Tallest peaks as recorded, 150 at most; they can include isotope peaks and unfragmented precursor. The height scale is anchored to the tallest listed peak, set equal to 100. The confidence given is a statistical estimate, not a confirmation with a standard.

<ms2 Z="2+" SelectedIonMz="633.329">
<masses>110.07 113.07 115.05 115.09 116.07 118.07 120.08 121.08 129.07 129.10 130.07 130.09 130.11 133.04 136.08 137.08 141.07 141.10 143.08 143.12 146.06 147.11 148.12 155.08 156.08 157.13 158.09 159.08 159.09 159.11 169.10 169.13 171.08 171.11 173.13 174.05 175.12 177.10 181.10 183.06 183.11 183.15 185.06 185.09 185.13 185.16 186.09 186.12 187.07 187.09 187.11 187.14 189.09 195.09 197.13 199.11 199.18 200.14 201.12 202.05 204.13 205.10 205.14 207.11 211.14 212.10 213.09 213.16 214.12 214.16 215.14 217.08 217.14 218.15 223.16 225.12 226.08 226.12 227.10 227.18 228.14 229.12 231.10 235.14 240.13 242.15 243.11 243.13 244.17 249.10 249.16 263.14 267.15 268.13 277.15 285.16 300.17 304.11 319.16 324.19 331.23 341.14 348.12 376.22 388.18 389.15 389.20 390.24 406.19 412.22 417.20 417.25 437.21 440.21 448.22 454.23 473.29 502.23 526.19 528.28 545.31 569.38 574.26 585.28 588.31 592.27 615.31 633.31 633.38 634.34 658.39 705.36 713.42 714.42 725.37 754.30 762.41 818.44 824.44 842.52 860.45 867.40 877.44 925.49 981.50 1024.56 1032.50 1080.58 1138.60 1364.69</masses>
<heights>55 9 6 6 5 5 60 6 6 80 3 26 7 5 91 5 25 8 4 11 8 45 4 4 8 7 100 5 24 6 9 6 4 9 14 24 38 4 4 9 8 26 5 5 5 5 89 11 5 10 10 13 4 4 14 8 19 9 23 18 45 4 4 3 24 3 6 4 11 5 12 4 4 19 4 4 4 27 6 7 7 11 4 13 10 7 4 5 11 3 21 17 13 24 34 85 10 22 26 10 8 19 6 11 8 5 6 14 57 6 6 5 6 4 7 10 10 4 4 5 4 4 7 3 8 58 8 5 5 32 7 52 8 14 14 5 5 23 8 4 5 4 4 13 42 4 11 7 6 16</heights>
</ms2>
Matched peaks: 129.10: y1-H2O | 130.09: y1-NH3 | 130.11: y1-H2O 13C | 136.08: Imm-Y | 137.08: Imm-Y 13C | 143.12: internal-AV-CO | 147.11: y1 | 148.12: y1 13C | 158.09: a2 | 159.09: Imm-W | 171.11: internal-AV | 186.09: b2 | 186.12: y2-H2O | 187.09: b2 13C | 187.11: y2-NH3 | 199.18: internal-IL-CO | 204.13: y2 | 205.14: y2 13C | 227.18: internal-IL | 235.14: internal-VY-CO | 249.16: internal-YI-CO | 263.14: internal-VY | 267.15: b3-H2O | 268.13: b3-NH3 | 277.15: internal-YI | 285.16: b3 | 300.17: internal-LW | 319.16: y3 | 376.22: internal-VYI | 388.18: y4-H2O | 389.15: internal-WSD | 390.24: internal-YIL | 406.19: y4 | 448.22: b4 | 502.23: internal-LWSD | 574.26: y5-H2O | 592.27: y5 | 705.36: y6 | 818.44: y7 | 981.50: y8 | 1080.58: y9
Proposed sequence: NAVYILWSDGK - 0.99
Elemental formula: C59H88N14O17
Calculated mass: 1264.6452 Da
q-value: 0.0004
Neutral mass: 1264.643 Da

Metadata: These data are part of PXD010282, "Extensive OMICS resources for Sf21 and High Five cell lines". The study covers Spodoptera frugiperda and Trichoplusia ni. Sample conditions: strain: Sf21; material: cells; extract: tryptic peptides, high pH reversed-phase prefractionated; method: MaxQuant Andromeda peak list, HCD FTMS. Digested with trypsin. The software merged each recognised isotope cluster into one peak at charge 1.